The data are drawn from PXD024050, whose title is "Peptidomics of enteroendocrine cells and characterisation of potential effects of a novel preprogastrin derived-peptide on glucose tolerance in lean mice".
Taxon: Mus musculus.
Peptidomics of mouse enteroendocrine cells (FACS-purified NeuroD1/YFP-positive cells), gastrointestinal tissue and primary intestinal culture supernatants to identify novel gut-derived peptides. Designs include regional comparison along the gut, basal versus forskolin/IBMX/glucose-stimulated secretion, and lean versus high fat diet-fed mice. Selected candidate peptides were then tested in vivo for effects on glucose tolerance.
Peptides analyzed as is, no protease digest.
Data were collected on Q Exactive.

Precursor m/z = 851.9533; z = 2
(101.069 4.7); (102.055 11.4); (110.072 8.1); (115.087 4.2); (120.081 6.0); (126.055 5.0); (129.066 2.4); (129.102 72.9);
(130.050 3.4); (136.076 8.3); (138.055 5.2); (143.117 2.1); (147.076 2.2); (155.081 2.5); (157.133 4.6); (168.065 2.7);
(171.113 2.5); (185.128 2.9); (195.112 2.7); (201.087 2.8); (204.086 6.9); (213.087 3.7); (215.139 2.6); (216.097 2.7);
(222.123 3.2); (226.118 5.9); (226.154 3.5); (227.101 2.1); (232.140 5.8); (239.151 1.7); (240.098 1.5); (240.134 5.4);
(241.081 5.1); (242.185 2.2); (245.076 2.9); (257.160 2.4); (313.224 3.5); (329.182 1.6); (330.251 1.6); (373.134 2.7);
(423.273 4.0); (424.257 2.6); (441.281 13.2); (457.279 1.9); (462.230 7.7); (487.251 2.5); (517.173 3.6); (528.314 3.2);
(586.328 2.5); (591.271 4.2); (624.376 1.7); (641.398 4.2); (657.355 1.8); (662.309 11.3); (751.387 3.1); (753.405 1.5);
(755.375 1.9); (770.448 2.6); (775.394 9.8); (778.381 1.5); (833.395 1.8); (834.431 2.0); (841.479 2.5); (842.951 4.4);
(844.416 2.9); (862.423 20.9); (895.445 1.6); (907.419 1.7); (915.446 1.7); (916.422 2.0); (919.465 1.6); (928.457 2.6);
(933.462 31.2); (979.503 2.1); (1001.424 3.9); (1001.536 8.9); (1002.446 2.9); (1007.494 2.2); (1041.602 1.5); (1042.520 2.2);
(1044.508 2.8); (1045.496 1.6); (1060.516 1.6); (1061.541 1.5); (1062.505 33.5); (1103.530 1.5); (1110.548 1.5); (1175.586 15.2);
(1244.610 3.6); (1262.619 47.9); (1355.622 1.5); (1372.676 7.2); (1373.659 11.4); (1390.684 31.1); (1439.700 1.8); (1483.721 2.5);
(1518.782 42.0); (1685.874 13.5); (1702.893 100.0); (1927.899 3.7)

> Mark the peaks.
E immonium (102.06) | a2 (157.13) | b2 (185.13) | EA internal (201.09) | QS internal (216.10) | y2 (232.14) | LK internal (242.19) | KQ internal (257.16) | b3 (313.22) | QSL internal (329.18) | b4-H2O (423.27) | b4-NH3 (424.26) | b4 (441.28) | LKQS internal (457.28) | y4 (462.23) | b5 (528.31) | y5 (591.27) | b6-NH3 (624.38) | b6 (641.40) | y6 (662.31) | y14-NH3^2+ (751.39) | b7-NH3 (753.41) | b7 (770.45) | y7 (775.39) | b8 (841.48) | parent-H2O^2+ (842.95) | y8-H2O (844.42) | y8 (862.42) | y9-H2O (915.45) | y9 (933.46) | b10 (1041.60) | y10-H2O (1044.51) | y10 (1062.51) | y11 (1175.59) | y12-H2O (1244.61) | y12 (1262.62) | y13-H2O (1372.68) | y13-NH3 (1373.66) | y13 (1390.68) | y14 (1518.78) | parent (1702.89)

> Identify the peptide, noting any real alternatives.
ALKQSLEASLAETEGR
Certainty: 99%

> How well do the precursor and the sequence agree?
+1.4 ppm, based on a calculated m/z of 851.9521.

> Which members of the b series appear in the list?
b2, b3, b4, b5, b6, b7, b8 and b10.

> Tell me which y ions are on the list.
y2, y4, y5, y6, y7, y8, y9, y10, y11, y12, y13 and y14.

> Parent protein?
Keratin, type I cytoskeletal 10 (Krt10, P02535), residues 382 to 397; number of other genes with the same peptide: 1.